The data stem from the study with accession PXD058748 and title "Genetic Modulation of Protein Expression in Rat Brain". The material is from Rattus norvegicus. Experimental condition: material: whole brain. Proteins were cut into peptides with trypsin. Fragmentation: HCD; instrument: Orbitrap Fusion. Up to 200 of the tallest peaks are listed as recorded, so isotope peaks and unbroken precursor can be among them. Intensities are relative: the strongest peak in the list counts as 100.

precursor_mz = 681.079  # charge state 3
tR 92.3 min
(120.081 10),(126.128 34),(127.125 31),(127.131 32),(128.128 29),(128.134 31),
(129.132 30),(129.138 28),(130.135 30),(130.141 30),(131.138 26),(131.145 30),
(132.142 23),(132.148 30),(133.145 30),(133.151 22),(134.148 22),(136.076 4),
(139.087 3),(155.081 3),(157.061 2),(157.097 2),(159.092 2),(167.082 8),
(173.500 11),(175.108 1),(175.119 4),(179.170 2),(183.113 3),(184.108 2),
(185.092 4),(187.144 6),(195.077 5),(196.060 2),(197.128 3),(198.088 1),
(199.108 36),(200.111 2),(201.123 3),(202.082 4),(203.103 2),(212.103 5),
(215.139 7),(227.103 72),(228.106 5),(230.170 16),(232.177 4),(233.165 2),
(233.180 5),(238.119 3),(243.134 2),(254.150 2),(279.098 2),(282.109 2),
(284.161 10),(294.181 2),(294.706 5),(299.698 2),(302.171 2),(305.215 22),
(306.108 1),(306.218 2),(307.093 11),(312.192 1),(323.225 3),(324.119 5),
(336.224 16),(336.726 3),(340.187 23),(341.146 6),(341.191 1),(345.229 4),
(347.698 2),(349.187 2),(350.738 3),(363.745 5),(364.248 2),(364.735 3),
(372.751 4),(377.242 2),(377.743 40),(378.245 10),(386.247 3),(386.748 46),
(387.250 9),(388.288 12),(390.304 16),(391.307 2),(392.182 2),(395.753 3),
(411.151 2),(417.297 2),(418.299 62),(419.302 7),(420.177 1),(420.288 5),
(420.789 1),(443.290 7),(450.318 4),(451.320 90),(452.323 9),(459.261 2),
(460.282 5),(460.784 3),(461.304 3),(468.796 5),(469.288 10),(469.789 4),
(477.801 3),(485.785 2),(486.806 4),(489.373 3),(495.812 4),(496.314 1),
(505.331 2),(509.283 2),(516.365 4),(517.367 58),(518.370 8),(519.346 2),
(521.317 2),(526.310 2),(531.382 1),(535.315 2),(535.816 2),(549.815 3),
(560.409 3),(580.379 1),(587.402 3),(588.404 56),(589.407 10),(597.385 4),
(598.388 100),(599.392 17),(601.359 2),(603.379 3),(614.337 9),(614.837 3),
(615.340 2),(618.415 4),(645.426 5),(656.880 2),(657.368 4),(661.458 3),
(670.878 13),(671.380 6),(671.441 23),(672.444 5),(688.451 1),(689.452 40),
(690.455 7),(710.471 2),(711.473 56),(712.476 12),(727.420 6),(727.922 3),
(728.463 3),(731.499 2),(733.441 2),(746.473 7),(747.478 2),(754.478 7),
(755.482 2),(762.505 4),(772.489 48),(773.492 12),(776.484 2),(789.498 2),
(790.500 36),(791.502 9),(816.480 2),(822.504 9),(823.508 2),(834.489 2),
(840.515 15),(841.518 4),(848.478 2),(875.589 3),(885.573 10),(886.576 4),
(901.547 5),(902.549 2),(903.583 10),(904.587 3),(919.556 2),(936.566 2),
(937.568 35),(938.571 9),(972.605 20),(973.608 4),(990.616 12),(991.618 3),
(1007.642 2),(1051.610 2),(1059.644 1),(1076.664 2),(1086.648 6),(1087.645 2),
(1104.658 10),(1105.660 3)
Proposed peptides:
1. (+304.21)-IVATTLSNPELFK(+304.21) - 0.99
Molecular formula: C82[13C]14H159N17[15N]4O26
Theoretical neutral mass: 2040.2116 Da
Backbone bonds with an ion: 12 of 12
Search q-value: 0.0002
Taxon: Rattus norvegicus
Observed mass: 2040.215 Da
Assigned peaks: 120.081 [Imm-F], 126.128 [reporter ion], 127.125 [reporter ion], 127.131 [reporter ion], 128.128 [reporter ion], 128.134 [reporter ion], 129.132 [reporter ion], 129.138 [reporter ion], 130.135 [reporter ion], 130.141 [reporter ion], 131.138 [reporter ion], 131.145 [reporter ion], 132.142 [reporter ion], 132.148 [reporter ion], 133.145 [reporter ion], 133.151 [reporter ion], 134.148 [reporter ion], 175.108 [internal-TT-CO], 183.113 [internal-LS-H2O], 184.108 [internal-NP-CO], 185.092 [internal-TT-H2O], 187.144 [internal-TL-CO], 197.128 [internal-TL-H2O], 199.108 [internal-PE-CO], 200.111 [internal-PE-CO iso1], 201.123 [internal-LS], 202.082 [internal-SN], 203.103 [internal-TT], 212.103 [internal-NP], 215.139 [internal-TL], 227.103 [internal-PE], 228.106 [internal-PE iso1], 243.134 [internal-EL], 284.161 [internal-TLS-H2O], 299.698 [y_2++], 302.171 [internal-TLS], 305.215 [whole tag], 306.218 [whole tag iso1], 340.187 [internal-PEL], 341.146 [internal-NPE], 341.191 [internal-PEL iso1], 390.304 [a_1], 391.307 [a_1 iso1], 418.299 [b_1], 419.302 [b_1 iso1], 451.320 [y_1], 452.323 [y_1 iso1], 460.282 [y_5-H2O++], 460.784 [y_5-H2O++ iso1], 469.288 [y_5++], 469.789 [y_5++ iso1], 489.373 [a_2], 517.367 [b_2], 518.370 [b_2 iso1], 526.310 [y_6++], 560.409 [a_3], 580.379 [y_2-H2O], 588.404 [b_3], 589.407 [b_3 iso1], 598.388 [y_2], 599.392 [y_2 iso1], 661.458 [a_4], 671.441 [b_4-H2O], 672.444 [b_4-H2O iso1], 689.452 [b_4], 690.455 [b_4 iso1], 711.473 [y_3], 712.476 [y_3 iso1], 727.420 [y_10++], 727.922 [y_10++ iso1], 762.505 [a_5], 772.489 [b_5-H2O], 773.492 [b_5-H2O iso1], 790.500 [b_5], 791.502 [b_5 iso1], 822.504 [y_4-H2O], 823.508 [y_4-H2O iso1], 840.515 [y_4], 841.518 [y_4 iso1], 875.589 [a_6], 885.573 [b_6-H2O], 886.576 [b_6-H2O iso1], 903.583 [b_6], 904.587 [b_6 iso1], 919.556 [y_5-H2O], 937.568 [y_5], 938.571 [y_5 iso1], 972.605 [b_7-H2O], 973.608 [b_7-H2O iso1], 990.616 [b_7], 991.618 [b_7 iso1], 1051.610 [y_6], 1076.664 [a_8], 1086.648 [b_8-H2O], 1087.645 [b_8-H2O iso1], 1104.658 [b_8], 1105.660 [b_8 iso1]